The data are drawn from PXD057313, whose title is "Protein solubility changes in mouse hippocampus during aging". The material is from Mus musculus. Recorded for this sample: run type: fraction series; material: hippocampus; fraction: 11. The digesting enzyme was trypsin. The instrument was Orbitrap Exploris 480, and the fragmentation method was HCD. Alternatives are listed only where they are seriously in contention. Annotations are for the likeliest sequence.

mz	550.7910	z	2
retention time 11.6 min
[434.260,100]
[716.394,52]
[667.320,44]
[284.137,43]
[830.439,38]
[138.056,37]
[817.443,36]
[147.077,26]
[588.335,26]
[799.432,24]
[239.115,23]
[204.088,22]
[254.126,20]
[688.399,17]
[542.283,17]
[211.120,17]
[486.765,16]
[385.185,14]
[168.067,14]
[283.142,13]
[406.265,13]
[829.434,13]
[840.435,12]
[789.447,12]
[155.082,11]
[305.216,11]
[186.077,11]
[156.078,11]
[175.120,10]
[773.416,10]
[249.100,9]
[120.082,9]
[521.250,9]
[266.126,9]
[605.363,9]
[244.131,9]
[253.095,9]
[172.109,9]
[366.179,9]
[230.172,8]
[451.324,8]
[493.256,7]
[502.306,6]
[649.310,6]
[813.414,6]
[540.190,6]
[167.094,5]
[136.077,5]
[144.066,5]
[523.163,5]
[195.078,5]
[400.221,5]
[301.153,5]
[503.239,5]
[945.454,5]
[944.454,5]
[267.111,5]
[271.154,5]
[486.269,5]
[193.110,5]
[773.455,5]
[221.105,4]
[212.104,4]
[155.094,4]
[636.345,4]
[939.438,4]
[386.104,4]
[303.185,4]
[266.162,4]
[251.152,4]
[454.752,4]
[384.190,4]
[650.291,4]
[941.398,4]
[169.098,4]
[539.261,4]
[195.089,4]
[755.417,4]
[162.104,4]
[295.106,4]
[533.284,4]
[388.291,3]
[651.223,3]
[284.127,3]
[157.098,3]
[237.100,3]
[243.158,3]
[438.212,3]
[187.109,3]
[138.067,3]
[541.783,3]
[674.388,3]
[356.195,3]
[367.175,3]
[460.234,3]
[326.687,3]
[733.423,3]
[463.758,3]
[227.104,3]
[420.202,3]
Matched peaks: y1 = 147.08, y2 = 284.14, y3 = 385.19, y6 = 667.32, b1 = 434.26, b3 = 588.34, b4 = 716.39, b5 = 817.44, y2-18 = 266.13, y2-17 = 267.11, y3-18 = 367.18, y6-18 = 649.31, y6-17 = 650.29, b5-18 = 799.43, a1 = 406.27, a4 = 688.40, a5 = 789.45, precursor-18(2+) = 541.78, int. PGQ = 283.14, int. PGQT = 384.19, int. PGQTH = 521.25, whole tag = 305.22
Sequence: (tmtpro)-EPGQTHQ
Est. probability: 0.85
Modified residues: a TMTpro tag on the N-terminus; Elemental formula: C40[13C]7H74N12[15N]2O16; Theoretical neutral mass: 1099.5583 Da; Precursor mass error: +8.3 ppm; Protein match: Isoform 3 of Microtubule-associated protein 6 (Map6, Q7TSJ2-3); Position in protein: 300-306; Taxon: Mus musculus; Neutral mass: 1099.567 Da